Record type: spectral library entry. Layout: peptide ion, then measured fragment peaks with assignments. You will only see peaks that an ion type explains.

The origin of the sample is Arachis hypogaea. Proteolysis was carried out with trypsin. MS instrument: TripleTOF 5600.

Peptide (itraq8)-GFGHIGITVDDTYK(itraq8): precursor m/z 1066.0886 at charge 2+
451.313 91 y1
566.316 62 b3
816.475 100 b5
830.445 91 y4
873.482 46 b6
945.480 61 y5
986.569 65 b7
1145.603 46 y7
1301.726 35 b10
1315.704 46 y9
1416.747 61 b11
Confidence: confident, 99%

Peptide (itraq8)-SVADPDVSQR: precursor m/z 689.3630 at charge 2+
175.117 3 y1
286.151 2 y2-NH3
303.177 1 y2
305.212 1 cleaved tag
312.157 2 PDV internal
373.181 2 y3-NH3
390.210 3 y3
392.247 5 b1
463.313 2 a2
472.253 2 y4-NH3
473.308 2 b2-H2O
489.283 16 y4
491.317 2 b2
587.277 1 y5-NH3
677.367 28 b4
680.367 2 precursor-H2O++
684.333 3 y6-NH3
701.355 71 y6
816.382 1 y7
887.415 4 y8
889.456 4 b6
986.480 4 y9
1377.717 100 precursor
Confidence: confident, 99%

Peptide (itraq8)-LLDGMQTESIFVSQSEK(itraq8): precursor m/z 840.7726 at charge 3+
305.209 58 cleaved tag
418.299 74 b1
451.315 100 y1
531.379 29 b2
646.414 51 b3
667.391 54 y3
703.421 91 b4
795.440 16 y4
816.459 39 b5-H2O
834.453 28 b5
882.479 45 y5
962.510 58 b6
1261.641 66 b9-H2O
Confidence: confident, 99%

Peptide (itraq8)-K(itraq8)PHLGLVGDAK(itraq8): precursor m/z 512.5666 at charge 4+
110.072 51 imm H
272.124 16 VGD internal
305.210 17 cleaved tag
324.543 30 b3+++
362.241 12 b4+++
369.252 82 b1++
381.246 40 b5+++
417.784 30 b2++
418.936 24 b6+++
445.268 14 y6-NH3++
451.322 100 y1
518.303 13 PHLGL internal
522.359 43 y2
607.356 9 y9++
627.904 21 b6++
637.375 35 y3
694.408 49 y4
709.519 11 a1
737.507 16 b1
793.485 21 y5
943.636 49 a3
963.574 9 y7
971.610 58 b3
1076.659 8 y8
1141.738 35 b5
1353.873 13 b7
1525.943 12 b9
2047.267 10 precursor
Confidence: confident, 99%

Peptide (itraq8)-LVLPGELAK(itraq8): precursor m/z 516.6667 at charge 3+
157.135 2 LA-CO internal
185.129 1 LA internal
268.166 1 LPG internal
284.125 41 PGE internal
300.156 3 GEL internal
305.211 17 cleaved tag
390.300 14 a1
397.208 7 LPGE internal
418.294 100 b1
451.316 39 y1
489.370 14 a2
522.352 39 y2
602.451 5 a3
630.446 51 b3
635.437 12 y3
764.475 3 y4
784.522 3 b5
821.501 7 y5
913.559 13 b6
918.552 9 y6
Confidence: confident, 99%

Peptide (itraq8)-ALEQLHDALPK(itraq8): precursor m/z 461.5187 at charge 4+
110.072 79 imm H
223.156 4 LH-CO internal
251.149 9 LH internal
253.094 53 HD internal
305.212 16 cleaved tag
324.130 12 HDA internal
348.252 8 a1
366.175 13 LHD internal
371.189 4 LEQ internal
376.247 100 b1
451.315 93 y1
489.331 50 b2
548.368 37 y2
590.384 8 a3
618.375 4 b3
718.441 9 a4
746.431 92 b4
859.521 30 b5
968.578 7 a6
996.581 9 b6
1111.596 79 b7
1154.638 6 a8
1182.637 35 b8
Confidence: confident, 99%